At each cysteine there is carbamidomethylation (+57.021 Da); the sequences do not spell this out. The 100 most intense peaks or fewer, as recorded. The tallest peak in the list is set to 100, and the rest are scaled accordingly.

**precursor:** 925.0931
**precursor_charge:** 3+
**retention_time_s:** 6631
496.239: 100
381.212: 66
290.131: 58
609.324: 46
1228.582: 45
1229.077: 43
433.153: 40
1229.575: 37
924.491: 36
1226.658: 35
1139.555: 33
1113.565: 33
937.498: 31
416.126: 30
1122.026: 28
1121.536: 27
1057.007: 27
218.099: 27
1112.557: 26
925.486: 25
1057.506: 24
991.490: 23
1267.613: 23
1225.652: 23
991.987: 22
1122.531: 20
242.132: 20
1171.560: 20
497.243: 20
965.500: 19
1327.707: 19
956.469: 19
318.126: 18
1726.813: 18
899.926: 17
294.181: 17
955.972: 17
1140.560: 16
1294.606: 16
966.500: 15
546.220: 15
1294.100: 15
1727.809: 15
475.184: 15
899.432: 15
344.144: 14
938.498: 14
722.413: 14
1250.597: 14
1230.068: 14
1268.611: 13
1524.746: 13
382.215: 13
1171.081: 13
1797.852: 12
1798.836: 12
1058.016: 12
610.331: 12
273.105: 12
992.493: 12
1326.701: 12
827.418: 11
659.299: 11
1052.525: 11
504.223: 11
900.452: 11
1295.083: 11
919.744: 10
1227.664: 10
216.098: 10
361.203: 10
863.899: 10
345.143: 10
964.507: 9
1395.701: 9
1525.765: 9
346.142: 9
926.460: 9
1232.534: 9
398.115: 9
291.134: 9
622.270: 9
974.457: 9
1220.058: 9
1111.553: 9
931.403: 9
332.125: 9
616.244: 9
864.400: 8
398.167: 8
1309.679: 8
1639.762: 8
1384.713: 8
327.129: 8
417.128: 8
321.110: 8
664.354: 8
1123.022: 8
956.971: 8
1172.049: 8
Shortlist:
1. WMDVEMALASDEKQSDNTIIN(deam)SFK - almost certain
Modified residues: deamidation on N21
Calculated monoisotopic mass: 2772.2622 Da
Intensity explained: 62%
Bonds covered: 21 of 23
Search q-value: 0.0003
Protein match: Spore membrane component (BATR1942_09340, A0ABM5LYI6)
Protein positions: 160-183
Taxon: Bacillus atrophaeus
Stretches of unproven order: N17-T18, F23-K24
Identified fragments: y2 +FK = 294.18, y3 +S = 381.21, y4 +N(deam) = 496.24, y5 +I = 609.32, y6 +I = 722.41, y8 +NT = 937.50, y9 +D = 1052.53, y10 +S = 1139.56, y11 +Q = 1267.61, y12 +K = 1395.70, y13 +E = 1524.75, y14 +D = 1639.76, y15 +S = 1726.81, y15++ = 863.90, y16 +A = 1797.85, y16++ = 899.43, y17++ +L = 955.97, y18++ +A = 991.49, y19++ +M = 1057.01, y20++ +E = 1121.54, y22++ +DV = 1228.58, y23++ +M = 1294.10, b2 +WM = 318.13, b3 +D = 433.15, y11-NH3 = 1250.60, y22-NH3++ = 1220.06, a2 = 290.13, internal QS = 216.10, internal EMA = 332.13, internal DVE = 344.14, internal MDV = 346.14, internal MDVE = 475.18, a2 iso1 = 291.13, y3 iso1 = 382.22, y4 iso1 = 497.24, y5 iso1 = 610.33, y15++ iso1 = 864.40, y16++ iso1 = 899.93, y8 iso1 = 938.50, y17++ iso1 = 956.47, y17++ iso2 = 956.97, y18++ iso1 = 991.99, y18++ iso2 = 992.49, y19++ iso1 = 1057.51, y19++ iso2 = 1058.02, y10 iso1 = 1140.56, y22++ iso1 = 1229.08, y22++ iso2 = 1229.58, y22++ iso3 = 1230.07, y11 iso1 = 1268.61, y23++ iso1 = 1294.61, y15 iso1 = 1727.81

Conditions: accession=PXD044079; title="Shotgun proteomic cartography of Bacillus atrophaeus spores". Derived from Bacillus atrophaeus ATCC 9372. Recorded for this sample: strain: ATCC 9372; material: spores; extract: SDS-PAGE single band, trypsin digest. enzyme=trypsin. Analysis was carried out on Q Exactive HF.